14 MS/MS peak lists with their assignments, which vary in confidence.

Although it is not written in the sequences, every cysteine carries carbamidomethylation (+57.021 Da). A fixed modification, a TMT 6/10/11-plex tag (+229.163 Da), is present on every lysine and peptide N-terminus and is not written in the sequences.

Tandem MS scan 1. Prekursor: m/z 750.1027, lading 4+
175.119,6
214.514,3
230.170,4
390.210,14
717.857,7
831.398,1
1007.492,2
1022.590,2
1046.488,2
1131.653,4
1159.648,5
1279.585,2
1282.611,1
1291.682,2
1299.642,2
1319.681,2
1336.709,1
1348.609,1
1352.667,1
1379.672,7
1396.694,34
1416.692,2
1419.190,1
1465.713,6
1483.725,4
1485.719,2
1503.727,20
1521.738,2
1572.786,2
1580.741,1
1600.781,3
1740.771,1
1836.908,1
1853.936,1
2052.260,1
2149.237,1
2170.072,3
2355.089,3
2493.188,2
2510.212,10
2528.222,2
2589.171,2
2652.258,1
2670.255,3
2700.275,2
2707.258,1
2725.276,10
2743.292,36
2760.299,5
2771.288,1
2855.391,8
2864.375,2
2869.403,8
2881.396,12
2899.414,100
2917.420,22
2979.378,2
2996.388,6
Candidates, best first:
- SSSKSSHCDS(+79.97)PPRSQTPQDTNR (secure)
Marked peaks:
y(12)+ 1396.694
b(10)-H3PO4+ 1503.727
y(3)+ 390.210
b(19)-H3PO4+ 2510.212
y(12)-NH3+ 1379.672
b(9)++ 717.857
y(13)-H3PO4+ 1465.713
y(1)+ 175.119
b(7)+ 1159.648
cleaved tag 230.170
a(7)+ 1131.653
b(11)-H3PO4+ 1600.781
b(16)-H3PO4+ 2170.072
y(9)+ 1046.488
b(9)-H2O+ 1416.692
a(8)+ 1291.682
b(6)+ 1022.590
b(8)+ 1319.681
y(11)+ 1299.642
b(13)-H3PO4+ 1853.936
y(14)-H3PO4+ 1580.741
y(11)-NH3+ 1282.611
y(7)+ 831.398
y(15)-H3PO4+ 1740.771

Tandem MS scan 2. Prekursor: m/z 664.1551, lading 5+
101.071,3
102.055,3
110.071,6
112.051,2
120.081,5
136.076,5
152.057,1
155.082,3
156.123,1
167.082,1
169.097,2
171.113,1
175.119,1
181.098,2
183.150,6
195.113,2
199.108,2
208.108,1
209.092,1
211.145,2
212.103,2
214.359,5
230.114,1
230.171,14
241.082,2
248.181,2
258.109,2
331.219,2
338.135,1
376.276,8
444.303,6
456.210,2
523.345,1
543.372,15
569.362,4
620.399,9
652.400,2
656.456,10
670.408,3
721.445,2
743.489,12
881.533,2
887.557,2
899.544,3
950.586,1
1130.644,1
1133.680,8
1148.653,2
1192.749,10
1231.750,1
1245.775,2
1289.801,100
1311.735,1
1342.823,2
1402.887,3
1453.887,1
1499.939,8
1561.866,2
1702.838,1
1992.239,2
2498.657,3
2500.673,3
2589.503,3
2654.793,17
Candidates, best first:
- TLVLSSS(+79.97)PTS(+79.97)PTQEPLPGGKTPFK (uncertain)
- TLVLSS(+79.97)SPTS(+79.97)PTQEPLPGGKTPFK (outside chance)
- TLVLSSS(+79.97)PT(+79.97)SPTQEPLPGGKTPFK (outside chance)
- TLVLSSS(+79.97)PTSPT(+79.97)QEPLPGGKTPFK (outside chance)
Same sequence; the site is what is uncertain.
Marked peaks for the first candidate:
y(8)+ 1289.801
b(3)+ 543.372
cleaved tag 230.171
b(5)+ 743.489
y(7)+ 1192.749
b(4)+ 656.456
y(3)+ 620.399
y(10)+ 1499.939
y(1)+ 376.276
b(2)+ 444.303
int. PL-CO 183.150
imm(F) 120.081
int. PGGK 569.362
imm(E) 102.055
imm(Q) 101.071
int. PGGKT 670.408
b(7)-H3PO4+ 899.544
int. PG 155.082
y(9)+ 1402.887
int. QE 258.109
int. PL 211.145
int. PTQE 456.210
y(4)+ 721.445
b(1)+ 331.219
int. PGG 212.103
int. PT-H2O 181.098
int. PT 199.108
y(2)+ 523.345
int. PT-CO 171.113
int. TQ 230.114

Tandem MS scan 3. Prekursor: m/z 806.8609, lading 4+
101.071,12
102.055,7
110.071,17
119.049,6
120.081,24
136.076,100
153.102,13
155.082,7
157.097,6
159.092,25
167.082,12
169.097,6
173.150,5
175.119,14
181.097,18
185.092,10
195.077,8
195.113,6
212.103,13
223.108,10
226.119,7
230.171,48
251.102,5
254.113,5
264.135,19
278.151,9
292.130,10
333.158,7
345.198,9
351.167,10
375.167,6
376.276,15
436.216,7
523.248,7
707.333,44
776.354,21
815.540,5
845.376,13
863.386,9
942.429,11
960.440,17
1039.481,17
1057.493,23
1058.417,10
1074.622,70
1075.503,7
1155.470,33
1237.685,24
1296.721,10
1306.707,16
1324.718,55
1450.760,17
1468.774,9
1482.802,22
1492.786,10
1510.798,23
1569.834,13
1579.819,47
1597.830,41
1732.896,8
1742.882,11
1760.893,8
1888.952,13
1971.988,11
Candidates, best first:
- DLKGSDYSWSYQT(+79.97)PPSS(+79.97)PSSSSSR (probable)
Marked peaks:
imm(Y) 136.076
b(6)+ 1074.622
b(8)+ 1324.718
cleaved tag 230.171
b(10)-H2O+ 1579.819
y(7)+ 707.333
b(10)+ 1597.830
y(11)+ 1155.470
imm(W) 159.092
b(7)+ 1237.685
y(11)-H3PO4+ 1057.493
b(9)+ 1510.798
a(9)+ 1482.802
y(8)-H3PO4+ 776.354
int. YQ-CO 264.135
y(10)-H3PO4+ 960.440
b(8)-H2O+ 1306.707
y(1)+ 175.119
b(12)+ 1888.952
a(10)+ 1569.834
imm(Q) 101.071
int. PS-H2O 167.082
b(11)-H2O+ 1742.882
b(13)-H3PO4+ 1971.988
a(8)+ 1296.721
y(10)+ 1058.417
int. PS 185.092
int. YQ 292.130
int. YS-CO 223.108
b(9)-H2O+ 1492.786
b(1)+ 345.198
y(9)-H3PO4+ 863.386
b(11)+ 1760.893
a(11)+ 1732.896
y(4)+ 436.216
y(5)+ 523.248
b(14)-NH3++ 1075.503
int. PS-CO 157.097
int. PP 195.113
b(3)+ 815.540
int. YS 251.102

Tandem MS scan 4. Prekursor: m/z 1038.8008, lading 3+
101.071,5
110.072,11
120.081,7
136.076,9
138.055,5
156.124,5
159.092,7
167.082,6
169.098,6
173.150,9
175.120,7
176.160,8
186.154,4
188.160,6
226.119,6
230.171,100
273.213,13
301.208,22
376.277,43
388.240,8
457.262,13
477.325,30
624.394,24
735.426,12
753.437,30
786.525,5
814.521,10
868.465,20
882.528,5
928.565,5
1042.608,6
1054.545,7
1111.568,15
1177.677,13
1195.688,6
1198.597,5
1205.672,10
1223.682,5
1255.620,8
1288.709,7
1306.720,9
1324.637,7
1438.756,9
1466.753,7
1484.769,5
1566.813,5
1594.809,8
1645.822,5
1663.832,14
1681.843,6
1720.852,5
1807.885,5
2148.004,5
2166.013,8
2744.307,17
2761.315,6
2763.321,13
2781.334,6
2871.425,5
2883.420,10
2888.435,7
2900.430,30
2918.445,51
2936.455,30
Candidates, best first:
- ASS(+79.97)KGGGGYTCQS(+79.97)GSGWDEFTK (favoured)
- ASSKGGGGYT(+79.97)CQS(+79.97)GSGWDEFTK (outside chance)
Same sequence; the site is what is uncertain.
Marked peaks for the first candidate:
cleaved tag 230.171
y(1)+ 376.277
y(2)+ 477.325
y(4)+ 753.437
y(3)+ 624.394
b(1)+ 301.208
y(5)+ 868.465
y(7)+ 1111.568
b(3)-H3PO4+ 457.262
a(1)+ 273.213
y(4)-H2O+ 735.426
b(9)-H3PO4+ 1205.672
b(4)-H3PO4+ 814.521
b(10)-H3PO4+ 1306.720
imm(Y) 136.076
y(9)+ 1255.620
b(2)+ 388.240
b(12)-H3PO4+ 1594.809
imm(W) 159.092
y(10)-H3PO4+ 1324.637
b(11)-H3PO4+ 1466.753
y(6)+ 1054.545
imm(F) 120.081
b(8)-H3PO4+ 1042.608
y(8)+ 1198.597
b(6)-H3PO4+ 928.565
imm(Q) 101.071

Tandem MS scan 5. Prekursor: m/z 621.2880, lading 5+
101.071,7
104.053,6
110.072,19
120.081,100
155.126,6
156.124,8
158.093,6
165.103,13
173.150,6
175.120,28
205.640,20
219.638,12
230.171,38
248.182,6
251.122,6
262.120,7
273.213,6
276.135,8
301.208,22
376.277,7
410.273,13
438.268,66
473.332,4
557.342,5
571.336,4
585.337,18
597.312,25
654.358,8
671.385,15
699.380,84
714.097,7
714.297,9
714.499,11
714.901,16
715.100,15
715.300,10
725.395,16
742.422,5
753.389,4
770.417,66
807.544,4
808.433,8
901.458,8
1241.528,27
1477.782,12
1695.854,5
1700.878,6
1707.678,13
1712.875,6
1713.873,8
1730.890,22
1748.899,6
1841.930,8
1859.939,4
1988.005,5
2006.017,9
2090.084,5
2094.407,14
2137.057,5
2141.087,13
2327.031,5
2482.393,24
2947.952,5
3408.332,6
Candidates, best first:
- AHFNAMFQPSS(+79.97)PTRRPGFS(+79.97)PTSHR (uncertain)
- AHFNAMFQPSS(+79.97)PT(+79.97)RRPGFSPTSHR (outside chance)
- AHFNAMFQPS(+79.97)SPTRRPGFS(+79.97)PTSHR (outside chance)
- AHFNAMFQPS(+79.97)S(+79.97)PTRRPGFSPTSHR (outside chance)
Same sequence; the site is what is uncertain.
Marked peaks for the first candidate:
imm(F) 120.081
b(4)+ 699.380
b(2)+ 438.268
b(5)+ 770.417
cleaved tag 230.171
y(1)+ 175.120
y(5)+ 597.312
b(1)+ 301.208
imm(H) 110.072
b(3)+ 585.337
a(4)+ 671.385
a(2)+ 410.273
b(2)++ 219.638
y(13)-H3PO4+ 1477.782
int. FQ 276.135
b(6)+ 901.458
imm(Q) 101.071
int. FN 262.120
imm(M) 104.053
y(1)-NH3+ 158.093
a(1)+ 273.213
a(5)+ 742.422
a(3)+ 557.342
b(5)-NH3+ 753.389

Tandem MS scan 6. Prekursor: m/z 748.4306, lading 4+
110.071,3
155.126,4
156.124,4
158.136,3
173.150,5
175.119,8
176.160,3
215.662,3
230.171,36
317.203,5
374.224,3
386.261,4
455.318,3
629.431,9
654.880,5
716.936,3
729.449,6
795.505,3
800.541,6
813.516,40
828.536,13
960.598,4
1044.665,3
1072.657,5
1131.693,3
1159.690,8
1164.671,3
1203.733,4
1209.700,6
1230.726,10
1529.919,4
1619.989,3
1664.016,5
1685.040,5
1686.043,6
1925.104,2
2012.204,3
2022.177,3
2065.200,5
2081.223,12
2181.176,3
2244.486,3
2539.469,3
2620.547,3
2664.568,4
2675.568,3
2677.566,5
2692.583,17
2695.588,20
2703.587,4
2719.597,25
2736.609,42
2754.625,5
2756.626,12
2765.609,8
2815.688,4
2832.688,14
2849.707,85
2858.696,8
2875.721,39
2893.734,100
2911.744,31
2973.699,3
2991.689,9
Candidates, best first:
- SGPKPFSAPKPQTS(+79.97)PSPKR (probable)
- SGPKPFSAPKPQT(+79.97)SPSPKR (outside chance)
Same sequence; the site is what is uncertain.
Marked peaks for the first candidate:
y(5)+ 813.516
cleaved tag 230.171
b(4)+ 828.536
b(8)+ 1230.726
y(3)+ 629.431
y(1)+ 175.119
b(7)+ 1159.690
b(10)+ isotope 1686.043
a(4)+ 800.541
b(10)+ 1685.040
b(6)+ 1072.657
b(1)+ 317.203
y(15)-H3PO4+ 2065.200
a(6)+ 1044.665
y(5)-H2O+ 795.505
a(7)+ 1131.693
b(2)+ 374.224

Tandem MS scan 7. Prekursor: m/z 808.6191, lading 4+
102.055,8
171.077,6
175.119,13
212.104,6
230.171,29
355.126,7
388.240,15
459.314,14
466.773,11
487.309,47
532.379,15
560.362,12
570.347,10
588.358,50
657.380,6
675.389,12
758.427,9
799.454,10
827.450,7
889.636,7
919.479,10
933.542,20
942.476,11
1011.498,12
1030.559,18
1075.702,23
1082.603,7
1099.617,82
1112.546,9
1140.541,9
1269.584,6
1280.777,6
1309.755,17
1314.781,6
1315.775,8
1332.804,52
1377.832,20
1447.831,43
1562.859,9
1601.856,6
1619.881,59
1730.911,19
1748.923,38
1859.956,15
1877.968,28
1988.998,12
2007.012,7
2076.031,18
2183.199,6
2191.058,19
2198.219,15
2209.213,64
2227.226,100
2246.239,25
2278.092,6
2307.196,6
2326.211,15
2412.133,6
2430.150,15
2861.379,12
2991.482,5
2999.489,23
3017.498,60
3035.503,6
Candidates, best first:
- TGVTST(+79.97)SDS(+79.97)EEEGDDQEGEKKR (uncertain)
- TGVTSTS(+79.97)DS(+79.97)EEEGDDQEGEKKR (outside chance)
- TGVTST(+79.97)S(+79.97)DSEEEGDDQEGEKKR (outside chance)
Same sequence; the site is what is uncertain.
Marked peaks for the first candidate:
y(10)+ 1619.881
y(7)+ 1332.804
b(4)+ 588.358
b(3)+ 487.309
y(8)+ 1447.831
y(11)+ 1748.923
cleaved tag 230.171
y(12)+ 1877.968
y(5)+ 1075.702
y(15)-H3PO4+ 2191.058
y(11)-H2O+ 1730.911
y(14)-H3PO4+ 2076.031
y(12)-H2O+ 1859.956
b(2)+ 388.240
y(2)+ 532.379
a(3)+ 459.314
y(1)+ 175.119
a(4)+ 560.362
b(5)+ 675.389
y(13)-H2O+ 1988.998
b(4)-H2O+ 570.347
b(6)-H3PO4+ 758.427
y(9)+ 1562.859
y(7)-NH3+ 1315.775
imm(E) 102.055
y(13)+ 2007.012
y(3)+ 889.636
y(10)-H2O+ 1601.856
b(5)-H2O+ 657.380
y(16)-H3PO4+ 2278.092

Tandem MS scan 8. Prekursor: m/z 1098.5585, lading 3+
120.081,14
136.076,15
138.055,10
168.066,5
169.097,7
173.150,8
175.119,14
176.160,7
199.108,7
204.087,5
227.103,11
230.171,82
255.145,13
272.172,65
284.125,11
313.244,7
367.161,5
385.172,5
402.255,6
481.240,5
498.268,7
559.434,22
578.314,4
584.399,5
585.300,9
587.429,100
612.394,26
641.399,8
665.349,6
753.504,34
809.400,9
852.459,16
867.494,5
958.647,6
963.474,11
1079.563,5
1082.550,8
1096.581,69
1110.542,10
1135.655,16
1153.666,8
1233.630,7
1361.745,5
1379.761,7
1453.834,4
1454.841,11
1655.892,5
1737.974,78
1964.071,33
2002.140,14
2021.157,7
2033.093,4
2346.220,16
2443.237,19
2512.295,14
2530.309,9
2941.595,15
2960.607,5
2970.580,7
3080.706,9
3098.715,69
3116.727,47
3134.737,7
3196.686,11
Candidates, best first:
- KPS(+79.97)PSES(+79.97)PEPWKPFPAVSPEPR (uncertain)
- KPS(+79.97)PS(+79.97)ESPEPWKPFPAVSPEPR (uncertain)
Same sequence; the site is what is uncertain.
Marked peaks for the first candidate:
b(1)+ 587.429
cleaved tag 230.171
y(10)+ 1096.581
y(2)+ 272.172
b(3)-H3PO4+ 753.504
a(1)+ 559.434
y(8)+ 852.459
imm(F) 120.081
y(1)+ 175.119
y(2)-NH3+ 255.145
y(5)+ 585.300
int. PWK 641.399
y(4)+ 498.268
b(7)-H3PO4+ 1233.630
y(10)-NH3+ 1079.563
y(4)-NH3+ 481.240
int. PEPWK 867.494
y(11)+ 1453.834

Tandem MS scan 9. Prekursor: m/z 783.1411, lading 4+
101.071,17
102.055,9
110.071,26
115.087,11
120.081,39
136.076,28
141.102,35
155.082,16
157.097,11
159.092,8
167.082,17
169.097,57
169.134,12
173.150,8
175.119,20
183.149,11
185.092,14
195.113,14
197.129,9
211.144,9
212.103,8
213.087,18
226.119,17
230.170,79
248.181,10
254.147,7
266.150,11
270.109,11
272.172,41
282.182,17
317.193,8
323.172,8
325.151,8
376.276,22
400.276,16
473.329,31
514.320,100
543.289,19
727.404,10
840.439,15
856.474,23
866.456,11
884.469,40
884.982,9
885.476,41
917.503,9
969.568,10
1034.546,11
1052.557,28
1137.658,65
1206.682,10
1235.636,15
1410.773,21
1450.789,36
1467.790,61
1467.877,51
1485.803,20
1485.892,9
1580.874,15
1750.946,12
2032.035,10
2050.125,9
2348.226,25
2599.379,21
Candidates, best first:
- GLNPDGTPALS(+79.97)TLGGFSPAS(+79.97)KPSSPR (uncertain)
- GLNPDGTPALST(+79.97)LGGFSPAS(+79.97)KPSSPR (outside chance)
- GLNPDGTPALSTLGGFS(+79.97)PAS(+79.97)KPSSPR (outside chance)
Same sequence; the site is what is uncertain.
Marked peaks for the first candidate:
b(3)+ 514.320
cleaved tag 230.170
y(9)-H3PO4+ 1137.658
b(7)+ isotope 885.476
y(2)+ 272.172
b(7)+ 884.469
imm(F) 120.081
b(9)+ 1052.557
a(7)+ 856.474
y(1)+ 175.119
y(13)-H3PO4+ 1485.803
y(5)+ 543.289
int. PAL 282.182
b(2)+ 400.276
y(9)+ 1235.636
int. PDG 270.109
b(7)-H2O+ 866.456
b(9)-H2O+ 1034.546
y(7)-H3PO4+ 969.568

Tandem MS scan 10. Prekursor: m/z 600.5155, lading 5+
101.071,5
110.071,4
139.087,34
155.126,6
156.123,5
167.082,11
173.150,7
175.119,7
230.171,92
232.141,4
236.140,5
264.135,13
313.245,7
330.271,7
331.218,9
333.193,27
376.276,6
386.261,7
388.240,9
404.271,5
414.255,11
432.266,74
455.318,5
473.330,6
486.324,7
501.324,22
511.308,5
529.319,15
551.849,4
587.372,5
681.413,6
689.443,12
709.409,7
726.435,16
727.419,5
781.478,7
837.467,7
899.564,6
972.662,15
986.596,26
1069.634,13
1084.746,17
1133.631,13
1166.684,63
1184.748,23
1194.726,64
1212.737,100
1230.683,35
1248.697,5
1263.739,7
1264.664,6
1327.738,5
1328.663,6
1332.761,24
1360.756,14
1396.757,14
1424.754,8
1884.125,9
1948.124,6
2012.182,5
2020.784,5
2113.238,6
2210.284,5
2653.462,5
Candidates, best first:
- TTPPTQKPPS(+79.97)PPM(+15.99)SGKGT(+79.97)LGR (probable)
- TTPPTQKPPS(+79.97)PPM(+15.99)S(+79.97)GKGTLGR (outside chance)
Same sequence; the site is what is uncertain.
Marked peaks for the first candidate:
b(7)+ 1212.737
cleaved tag 230.171
b(2)+ 432.266
b(7)-H2O+ 1194.726
y(10)-H3PO4+ 1230.683
y(8)-H3PO4+ 986.596
a(7)+ 1184.748
a(3)+ 501.324
b(3)+ 529.319
y(9)-H3PO4+ 1133.631
b(2)-H2O+ 414.255
b(1)+ 331.218
y(1)+ 175.119
int. QK 486.324
b(5)-H2O+ 709.409
int. PPTQK 781.478
b(6)-H2O+ 837.467
y(10)+ 1328.663
y(7)-H3PO4+ 899.564
y(10)-CH4SO+ 1264.664
int. TQK 587.372
a(2)+ 404.271
imm(Q) 101.071
y(11)-H3PO4+ 1327.738
int. KP 455.318
b(3)-H2O+ 511.308
b(5)+ 727.419
y(2)+ 232.141

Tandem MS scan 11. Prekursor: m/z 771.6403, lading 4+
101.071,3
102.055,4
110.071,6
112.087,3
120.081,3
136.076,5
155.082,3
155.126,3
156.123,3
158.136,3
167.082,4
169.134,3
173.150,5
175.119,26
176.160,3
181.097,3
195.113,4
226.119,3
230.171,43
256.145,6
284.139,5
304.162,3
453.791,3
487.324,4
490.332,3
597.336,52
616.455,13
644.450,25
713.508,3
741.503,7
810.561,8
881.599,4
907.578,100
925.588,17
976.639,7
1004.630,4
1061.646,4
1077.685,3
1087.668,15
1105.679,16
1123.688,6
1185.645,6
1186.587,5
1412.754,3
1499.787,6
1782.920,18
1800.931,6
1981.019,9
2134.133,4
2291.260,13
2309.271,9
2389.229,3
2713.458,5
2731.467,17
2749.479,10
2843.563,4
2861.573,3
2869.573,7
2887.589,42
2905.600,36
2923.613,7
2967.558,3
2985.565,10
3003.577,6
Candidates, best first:
- GKPPS(+79.97)PTPWSGSNMKS(+79.97)PPVER (uncertain)
- GKPPSPT(+79.97)PWSGSNMKS(+79.97)PPVER (outside chance)
- GKPPS(+79.97)PTPWSGS(+79.97)NMKSPPVER (outside chance)
Same sequence; the site is what is uncertain.
Marked peaks for the first candidate:
b(5)-H3PO4+ 907.578
y(5)+ 597.336
cleaved tag 230.171
y(1)+ 175.119
b(2)+ 644.450
y(14)-H3PO4+ 1782.920
b(7)-H3PO4+ 1105.679
a(2)+ 616.455
y(16)-H3PO4+ 1981.019
b(3)+ 741.503
int. PW-CO 256.145
y(12)-H3PO4+ 1499.787
b(7)-H2O+ 1185.645
int. PW 284.139
int. PP 195.113
imm(E) 102.055
b(6)-H3PO4+ 1004.630
y(11)-H3PO4+ 1412.754
a(3)+ 713.508
y(2)+ 304.162
b(16)-H3PO4+ 2389.229
imm(R-NH3) 112.087

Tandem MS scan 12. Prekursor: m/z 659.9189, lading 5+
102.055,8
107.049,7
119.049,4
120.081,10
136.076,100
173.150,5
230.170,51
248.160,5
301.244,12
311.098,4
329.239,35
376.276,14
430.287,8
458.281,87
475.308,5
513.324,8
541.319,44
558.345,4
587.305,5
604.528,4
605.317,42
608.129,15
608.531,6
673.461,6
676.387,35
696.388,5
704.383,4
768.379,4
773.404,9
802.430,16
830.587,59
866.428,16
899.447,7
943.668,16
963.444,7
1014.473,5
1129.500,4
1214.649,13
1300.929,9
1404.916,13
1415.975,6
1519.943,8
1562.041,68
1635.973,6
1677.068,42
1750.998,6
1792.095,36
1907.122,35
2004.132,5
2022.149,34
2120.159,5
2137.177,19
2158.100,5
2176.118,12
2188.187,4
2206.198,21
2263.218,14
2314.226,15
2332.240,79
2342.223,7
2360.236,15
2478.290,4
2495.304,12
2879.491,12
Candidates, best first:
- VEM(+15.99)YS(+79.97)GS(+79.97)DDDDDFNKLPKK (probable)
Marked peaks:
imm(Y) 136.076
b(2)+ 458.281
y(7)+ 1562.041
y(3)+ 830.587
cleaved tag 230.170
b(3)-CH4SO+ 541.319
y(8)+ 1677.068
b(3)+ 605.317
y(9)+ 1792.095
y(10)+ 1907.122
b(1)+ 329.239
y(11)+ 2022.149
y(13)-H3PO4+ 2206.198
y(12)+ 2137.177
y(4)+ 943.668
y(1)+ 376.276
y(14)-H3PO4+ 2263.218
a(1)+ 301.244
imm(F) 120.081
y(5)+ 1300.929
a(2)+ 430.287
imm(E) 102.055
y(12)-NH3+ 2120.159
y(11)-H2O+ 2004.132
b(3)-H2O+ 587.305
b(4)-CH4SO+ 704.383
b(4)+ 768.379

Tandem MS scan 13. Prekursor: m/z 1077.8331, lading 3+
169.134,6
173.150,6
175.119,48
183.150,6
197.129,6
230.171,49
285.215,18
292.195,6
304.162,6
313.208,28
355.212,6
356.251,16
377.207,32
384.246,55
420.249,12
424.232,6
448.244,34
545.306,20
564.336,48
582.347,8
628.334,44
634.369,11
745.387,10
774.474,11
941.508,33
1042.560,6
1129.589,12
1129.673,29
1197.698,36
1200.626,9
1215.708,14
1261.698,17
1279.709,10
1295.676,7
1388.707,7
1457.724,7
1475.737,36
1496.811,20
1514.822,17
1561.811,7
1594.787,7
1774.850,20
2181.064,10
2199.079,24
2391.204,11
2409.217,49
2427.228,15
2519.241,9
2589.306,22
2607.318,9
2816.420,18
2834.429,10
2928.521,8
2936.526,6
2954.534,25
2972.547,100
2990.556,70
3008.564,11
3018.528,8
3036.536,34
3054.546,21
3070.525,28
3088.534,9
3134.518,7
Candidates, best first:
- M(+15.99)APT(+79.97)PIPTRS(+79.97)PSDSSTASTPVAEQIER (favoured)
- M(+15.99)APT(+79.97)PIPT(+79.97)RSPSDSSTASTPVAEQIER (outside chance)
Same sequence; the site is what is uncertain.
Marked peaks for the first candidate:
b(2)-CH4SO+ 384.246
cleaved tag 230.171
y(1)+ 175.119
b(4)-H3PO4+ 628.334
y(14)+ 1475.737
b(2)+ 448.244
y(8)+ 941.508
b(1)+ 377.207
y(17)+ 1774.850
y(10)+ 1129.589
a(2)+ 420.249
y(6)+ 745.387
y(11)+ 1200.626
y(14)-H2O+ 1457.724
y(13)+ 1388.707
y(2)+ 304.162
int. PTR 355.212
y(9)+ 1042.560

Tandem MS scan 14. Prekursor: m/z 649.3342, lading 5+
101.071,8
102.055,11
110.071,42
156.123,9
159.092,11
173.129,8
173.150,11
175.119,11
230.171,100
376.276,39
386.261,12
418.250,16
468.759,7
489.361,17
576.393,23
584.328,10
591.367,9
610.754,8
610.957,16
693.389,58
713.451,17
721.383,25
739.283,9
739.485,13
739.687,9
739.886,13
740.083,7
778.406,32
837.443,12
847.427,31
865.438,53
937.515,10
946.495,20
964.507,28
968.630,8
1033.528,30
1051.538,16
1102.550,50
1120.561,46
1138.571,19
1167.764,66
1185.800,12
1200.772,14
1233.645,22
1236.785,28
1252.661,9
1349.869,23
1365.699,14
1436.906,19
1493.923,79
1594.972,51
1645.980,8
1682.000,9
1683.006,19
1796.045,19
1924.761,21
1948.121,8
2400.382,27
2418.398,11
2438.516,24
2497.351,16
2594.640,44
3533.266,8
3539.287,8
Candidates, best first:
- STPS(+79.97)HGSVSSLNSTGSLS(+79.97)PKHSLK (favoured)
- STPSHGS(+79.97)VSSLNSTGSLS(+79.97)PKHSLK (outside chance)
- STPSHGSVS(+79.97)SLNSTGSLS(+79.97)PKHSLK (outside chance)
Same sequence; the site is what is uncertain.
Marked peaks for the first candidate:
cleaved tag 230.171
y(10)-H3PO4+ 1493.923
y(6)+ 1167.764
b(7)-H3PO4+ 865.438
y(11)-H3PO4+ 1594.972
imm(H) 110.071
y(1)+ 376.276
b(6)-H3PO4+ 778.406
b(8)-H3PO4+ 964.507
y(7)-H3PO4+ 1236.785
b(5)-H3PO4+ 721.383
y(8)-H3PO4+ 1349.869
y(3)+ 576.393
b(10)-H3PO4+ 1138.571
y(13)-H3PO4+ 1796.045
y(9)-H3PO4+ 1436.906
y(4)+ 713.451
y(2)+ 489.361
b(2)+ 418.250
b(9)-H3PO4+ 1051.538
b(12)-H3PO4+ 1365.699
b(4)-H3PO4+ 584.328
y(12)-H3PO4+ 1682.000

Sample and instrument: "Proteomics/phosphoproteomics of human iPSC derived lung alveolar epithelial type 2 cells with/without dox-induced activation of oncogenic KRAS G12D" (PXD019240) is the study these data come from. The sample derives from Homo sapiens. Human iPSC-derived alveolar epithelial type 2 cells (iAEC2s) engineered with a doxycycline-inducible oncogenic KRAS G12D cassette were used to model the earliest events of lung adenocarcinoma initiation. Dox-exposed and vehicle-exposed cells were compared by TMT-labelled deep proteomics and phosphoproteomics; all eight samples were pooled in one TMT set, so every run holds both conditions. Digested with trypsin. These spectra were measured on Q Exactive HF-X. Peaks come from MaxQuant's processed lists, in which most multiply charged fragments are given as 1+.